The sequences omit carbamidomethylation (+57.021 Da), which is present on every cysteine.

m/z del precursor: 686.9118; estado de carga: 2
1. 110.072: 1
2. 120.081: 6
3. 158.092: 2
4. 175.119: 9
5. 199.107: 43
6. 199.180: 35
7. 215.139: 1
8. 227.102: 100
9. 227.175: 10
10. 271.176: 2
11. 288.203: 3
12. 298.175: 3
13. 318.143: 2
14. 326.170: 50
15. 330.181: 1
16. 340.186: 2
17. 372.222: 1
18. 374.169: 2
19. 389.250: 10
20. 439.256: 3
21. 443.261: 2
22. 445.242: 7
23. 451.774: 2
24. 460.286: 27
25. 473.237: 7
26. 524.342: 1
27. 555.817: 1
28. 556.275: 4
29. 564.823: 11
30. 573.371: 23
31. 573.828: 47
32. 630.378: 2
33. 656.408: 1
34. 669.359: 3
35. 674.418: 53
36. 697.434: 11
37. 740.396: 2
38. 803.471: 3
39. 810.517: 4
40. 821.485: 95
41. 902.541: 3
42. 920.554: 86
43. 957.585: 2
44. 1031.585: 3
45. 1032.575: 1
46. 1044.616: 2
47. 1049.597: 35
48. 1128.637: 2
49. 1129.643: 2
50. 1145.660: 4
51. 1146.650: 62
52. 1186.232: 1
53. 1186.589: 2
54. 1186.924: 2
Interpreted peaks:
| m/z | ion |
|---|---|
| 175.119 | y1 +R |
| 288.203 | y2 +L |
| 389.250 | y3 +T |
| 460.286 | y4 +A |
| 573.371 | y5 +L |
| 674.418 | y6 +T |
| 821.485 | y7 +F |
| 920.554 | y8 +V |
| 1049.597 | y9 +E |
| 1146.650 | y10 +P |
| 573.828 | y10++ |
| 227.175 | b2 +LL |
| 158.092 | y1-NH3 |
| 271.176 | y2-NH3 |
| 372.222 | y3-NH3 |
| 443.261 | y4-NH3 |
| 656.408 | y6-H2O |
| 803.471 | y7-H2O |
| 902.541 | y8-H2O |
| 451.774 | y8-H2O++ |
| 1031.585 | y9-H2O |
| 1032.575 | y9-NH3 |
| 1128.637 | y10-H2O |
| 564.823 | y10-H2O++ |
| 199.180 | a2 |
| 199.107 | internal PE-CO |
| 215.139 | internal TL |
| 227.102 | internal PE |
| 326.170 | internal PEV |
| 340.186 | internal LPE |
| 439.256 | internal LPEV |
| 473.237 | internal PEVF |
| 120.081 | Imm-F |
| 1129.643 | y10-H2O isotope |
Candidates:
1. LLPEVFTLATLR	0.99
Mods: none
Molecular formula: C65H109N15O17
Calculated monoisotopic mass: 1371.8126 Da
Intensity explained: 93%
Measured neutral mass: 1371.809 Da
Stretches of unproven order: none

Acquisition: Species of origin: Homo sapiens. The fragments were produced by HCD.